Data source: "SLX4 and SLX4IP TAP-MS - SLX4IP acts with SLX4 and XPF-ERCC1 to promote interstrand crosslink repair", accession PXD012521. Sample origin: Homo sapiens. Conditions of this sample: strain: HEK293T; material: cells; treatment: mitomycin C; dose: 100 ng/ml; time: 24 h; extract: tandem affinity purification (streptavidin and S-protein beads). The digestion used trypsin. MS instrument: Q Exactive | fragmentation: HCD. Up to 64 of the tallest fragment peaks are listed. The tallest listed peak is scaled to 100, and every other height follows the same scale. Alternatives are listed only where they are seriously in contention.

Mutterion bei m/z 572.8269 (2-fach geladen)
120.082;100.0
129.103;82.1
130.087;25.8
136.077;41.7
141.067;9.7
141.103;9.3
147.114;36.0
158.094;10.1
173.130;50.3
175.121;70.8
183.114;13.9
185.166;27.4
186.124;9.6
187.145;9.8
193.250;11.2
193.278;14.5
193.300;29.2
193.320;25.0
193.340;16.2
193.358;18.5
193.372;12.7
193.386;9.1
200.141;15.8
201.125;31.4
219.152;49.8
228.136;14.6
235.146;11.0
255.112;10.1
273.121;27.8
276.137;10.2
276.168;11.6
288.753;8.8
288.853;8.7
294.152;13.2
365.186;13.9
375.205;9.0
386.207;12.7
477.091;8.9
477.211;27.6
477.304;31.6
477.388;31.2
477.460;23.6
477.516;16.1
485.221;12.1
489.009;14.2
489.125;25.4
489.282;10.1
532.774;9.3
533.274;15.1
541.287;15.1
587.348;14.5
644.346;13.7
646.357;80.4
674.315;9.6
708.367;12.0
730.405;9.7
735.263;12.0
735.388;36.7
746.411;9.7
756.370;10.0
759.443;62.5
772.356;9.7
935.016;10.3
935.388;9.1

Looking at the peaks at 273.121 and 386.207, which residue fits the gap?
The difference is 113.086, which corresponds to leucine or isoleucine (L/I), residue mass 113.084.

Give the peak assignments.
646.36 = y5; 175.12 = y1; 759.44 = y6; 273.12 = b3; 533.27 = y4; 386.21 = b4; 276.17 = y2; 158.09 = y1-17; 255.11 = b3-18; 141.07 = b2-18

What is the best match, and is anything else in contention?
GTNLIIQETR [secure]

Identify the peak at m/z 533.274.
It is y4 at m/z 533.274: the last 4 residues (QETR), charge 1+.